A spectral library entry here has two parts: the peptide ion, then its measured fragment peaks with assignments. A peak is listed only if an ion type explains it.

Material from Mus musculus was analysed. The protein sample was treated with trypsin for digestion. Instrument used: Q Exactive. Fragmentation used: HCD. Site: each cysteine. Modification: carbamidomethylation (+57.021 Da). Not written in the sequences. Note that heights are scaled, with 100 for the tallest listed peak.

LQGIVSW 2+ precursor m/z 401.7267
143.118	6	internal GI-CO
159.092	58	immonium W
171.113	11	internal GI
186.088	11	internal QG
187.087	9	y1-H2O
187.108	7	internal VS
205.098	100	y1
225.124	11	b2-NH3
242.151	50	b2
270.182	18	internal GIV
271.179	7	a3
274.119	15	y2-H2O
281.162	6	b3-H2O
282.145	11	b3-NH3
292.130	70	y2
299.172	81	b3
373.189	5	y3-H2O
384.262	31	a4
398.241	14	internal QGIV
412.257	17	b4
483.331	7	a5
511.329	3	b5
How sure: 85%
Next best: LQGLVSW, probability 5%; IQGIVSW, probability 5%

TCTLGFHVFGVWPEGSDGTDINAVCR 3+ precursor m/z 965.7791
159.092	51	immonium W
175.120	8	y1
199.109	16	internal PE-CO
227.103	23	internal PE
262.087	10	b2
284.123	12	internal PEG
318.124	4	y2-NH3
335.151	21	y2
345.123	4	b3-H2O
363.135	6	b3
371.159	7	internal PEGS
413.184	8	internal WPE
434.220	14	y3
441.229	4	internal GFHV
486.186	26	internal PEGSD
505.258	15	y4
619.301	37	y5
703.343	5	b12(2+)
732.386	42	y6
736.829	23	y14-H2O(2+)
745.834	100	y14(2+)
751.871	6	b13(2+)
817.369	18	b7
830.367	8	y15-NH3(2+)
838.873	31	y15(2+)
847.413	35	y7
888.443	8	a8
916.438	29	b8
948.461	15	y8
987.469	5	y9-H2O
1005.484	70	y9
1063.508	16	b9
1102.517	6	b10-H2O
1120.520	54	b10
1191.604	15	a11
1201.590	5	b11-H2O
1207.545	20	y11
1219.599	89	b11
1246.553	8	y12-H2O
1264.565	57	y12
1375.594	7	y13-H2O
1377.682	13	a12
1393.612	18	y13
1405.680	55	b12
1472.651	7	y14-H2O
1473.650	8	y14-H2O isotope
1490.662	59	y14
1676.752	5	y15
How sure: 99%

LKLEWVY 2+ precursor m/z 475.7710
136.076	57	immonium Y
159.092	26	immonium W
182.082	100	y1
242.187	13	b2
281.151	8	y2
337.261	4	b3-H2O
355.271	6	b3
397.185	3	internal EWV-H2O
415.199	5	internal EWV
429.215	29	internal LEW
466.302	3	b4-H2O
484.316	7	b4
557.310	11	internal KLEW
642.398	7	a5
652.384	6	b5-H2O
670.394	23	b5
741.468	7	a6
751.453	7	b6-H2O
769.462	17	b6
837.449	3	y6
How sure: 99%